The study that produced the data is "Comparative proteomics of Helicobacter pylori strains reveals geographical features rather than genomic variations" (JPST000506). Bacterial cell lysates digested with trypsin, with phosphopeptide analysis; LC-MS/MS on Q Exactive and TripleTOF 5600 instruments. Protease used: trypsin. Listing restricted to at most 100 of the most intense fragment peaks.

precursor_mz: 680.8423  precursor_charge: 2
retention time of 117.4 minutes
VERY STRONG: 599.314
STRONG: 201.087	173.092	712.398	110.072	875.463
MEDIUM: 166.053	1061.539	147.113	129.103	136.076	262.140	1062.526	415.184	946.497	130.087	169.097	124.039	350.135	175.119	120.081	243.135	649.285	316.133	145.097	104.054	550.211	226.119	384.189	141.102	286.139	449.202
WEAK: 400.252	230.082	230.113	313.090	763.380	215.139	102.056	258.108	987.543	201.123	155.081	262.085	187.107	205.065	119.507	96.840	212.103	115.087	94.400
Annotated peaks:
175.119,y1
599.314,y5
712.398,y6
875.463,y7
946.497,y8
1061.539,y9
201.087,b2
415.184,b4
649.285,b6
384.189,y3-NH3
173.092,a2
286.139,VDA internal
350.135,DAY internal
449.202,VDAY internal
102.056,immonium E
136.076,immonium Y
Peptide call: AEVDAYIPTPER, probability 0.99
PTMs: none; Molecular formula: C60H93N15O21; Mass error: +2.2 ppm; Cleavages seen: 7 of 11; Protein match: Elongation factor Tu (tuf, P56003); Taxon: Helicobacter pylori; Order taken from the database: A1-E2, P8-E11